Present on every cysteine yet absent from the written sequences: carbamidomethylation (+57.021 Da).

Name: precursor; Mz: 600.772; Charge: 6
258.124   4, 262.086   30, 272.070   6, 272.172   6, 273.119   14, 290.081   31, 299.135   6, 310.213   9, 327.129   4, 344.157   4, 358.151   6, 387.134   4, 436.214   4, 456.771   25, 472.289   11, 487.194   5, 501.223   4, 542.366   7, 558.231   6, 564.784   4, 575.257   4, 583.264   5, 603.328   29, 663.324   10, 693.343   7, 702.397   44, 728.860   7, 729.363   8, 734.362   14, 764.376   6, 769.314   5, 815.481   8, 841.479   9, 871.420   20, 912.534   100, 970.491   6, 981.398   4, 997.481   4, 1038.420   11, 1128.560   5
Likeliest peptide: GHYEAKEEGFQPGGASLHSIMTPHGPDGECFEK
Conf.: fairly high
Next best: -
Mods: only the fixed ones
Intensity explained: 8%
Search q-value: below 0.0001
From protein: Homogentisate 1,2-dioxygenase (hgd, A0A8C4HIJ2)
Position in protein: 360-392
Ion assignments:
358.151 b3
487.194 b4
501.223 b9 2+
558.231 b5
769.314 y6
981.398 y8
1038.420 y9

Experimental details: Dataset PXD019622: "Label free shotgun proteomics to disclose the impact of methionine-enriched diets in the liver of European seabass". Origin (species): Dicentrarchus labrax. Sample details: material: liver; time: 85 days of feeding. The protease used was trypsin. Measurements were performed with Q Exactive as the instrument.